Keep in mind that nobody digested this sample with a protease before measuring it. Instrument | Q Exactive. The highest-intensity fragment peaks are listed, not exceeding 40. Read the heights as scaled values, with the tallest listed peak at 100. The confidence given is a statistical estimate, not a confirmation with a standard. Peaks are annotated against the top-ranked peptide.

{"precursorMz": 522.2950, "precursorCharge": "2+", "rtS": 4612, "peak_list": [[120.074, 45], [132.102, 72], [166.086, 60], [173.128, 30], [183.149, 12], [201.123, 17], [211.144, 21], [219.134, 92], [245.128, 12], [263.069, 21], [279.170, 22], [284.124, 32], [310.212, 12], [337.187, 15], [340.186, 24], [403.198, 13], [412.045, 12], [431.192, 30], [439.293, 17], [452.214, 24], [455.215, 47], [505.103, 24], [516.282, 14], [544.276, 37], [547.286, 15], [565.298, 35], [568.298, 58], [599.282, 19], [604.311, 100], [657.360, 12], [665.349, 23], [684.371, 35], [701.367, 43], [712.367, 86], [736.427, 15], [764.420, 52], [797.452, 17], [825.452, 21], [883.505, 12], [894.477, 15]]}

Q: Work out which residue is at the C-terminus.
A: Leucine or isoleucine (L/I).

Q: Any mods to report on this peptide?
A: No.

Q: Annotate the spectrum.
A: 132.102: y1; 183.149: a2; 201.123: y2-18; 211.144: b2; 219.134: y2; 284.124: internal-PAD; 337.187: internal-PAPA; 431.192: internal-PADF; 452.214: internal-PAPAD; 544.276: internal-PADFL; 547.286: b6-18; 565.298: b6; 599.282: internal-PAPADF; 665.349: y6; 684.371: a7; 712.367: b7; 797.452: a8; 825.452: b8; 894.477: b9-18

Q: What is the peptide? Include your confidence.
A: LPAPADFLSL (high)

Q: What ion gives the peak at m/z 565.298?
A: m/z 565.298, ion b6, the first 6 residues (LPAPAD), charge 1+.

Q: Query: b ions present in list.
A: b2, b6, b7 and b8.

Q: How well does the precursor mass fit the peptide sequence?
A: Theoretical m/z 522.2922; mass error +5.3 ppm.

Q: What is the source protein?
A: Enhancer of mRNA-decapping protein 4 (EDC4, Q6P2E9), residues 575 to 584.